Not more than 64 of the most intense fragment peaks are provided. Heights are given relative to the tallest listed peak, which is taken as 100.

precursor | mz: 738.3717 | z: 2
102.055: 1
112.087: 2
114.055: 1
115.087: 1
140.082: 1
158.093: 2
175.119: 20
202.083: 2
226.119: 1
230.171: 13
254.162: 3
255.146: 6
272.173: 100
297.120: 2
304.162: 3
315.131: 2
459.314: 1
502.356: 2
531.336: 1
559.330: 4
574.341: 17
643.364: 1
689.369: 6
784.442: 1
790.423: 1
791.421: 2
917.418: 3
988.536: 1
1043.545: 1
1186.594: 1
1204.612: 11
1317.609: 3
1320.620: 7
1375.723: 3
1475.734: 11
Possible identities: {"[TMT6plex]-TK[Succinyl]PQMQEER": "probable, 90%"}
Mods: a TMT 6/10/11-plex tag on the N-terminus and succinylation on K2
Molecular formula: C58[13C]4H103N16[15N]O22S
Theoretical neutral mass: 1474.7289 Da
Error: -0.0 ppm
Intensity explained: 26%
Bond coverage: 5 of 8
Taxon: Homo sapiens
Stretches of unproven order: T1-K2, P3-Q4, M5-Q6
Identified fragments: 102.055 immonium E, 112.087 immonium R-NH3, 158.093 y1-NH3+, 175.119 y1+, 230.171 intact tag, 304.162 y2+, 531.336 a2+, 559.330 b2+, 784.442 b4+, 917.418 y7+, 1043.545 b6+, 1475.734 prec+

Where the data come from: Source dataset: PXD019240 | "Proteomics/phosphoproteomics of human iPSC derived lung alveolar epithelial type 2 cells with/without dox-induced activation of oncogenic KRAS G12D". The sample was obtained from Homo sapiens. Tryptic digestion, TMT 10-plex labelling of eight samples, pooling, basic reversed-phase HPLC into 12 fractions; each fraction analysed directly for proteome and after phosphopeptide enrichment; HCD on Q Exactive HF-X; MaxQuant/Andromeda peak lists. Digestion was done with trypsin. The mass spectrometer was Q Exactive HF-X. Multiply charged fragments may be listed at their singly charged m/z, since the data were charge-deconvoluted.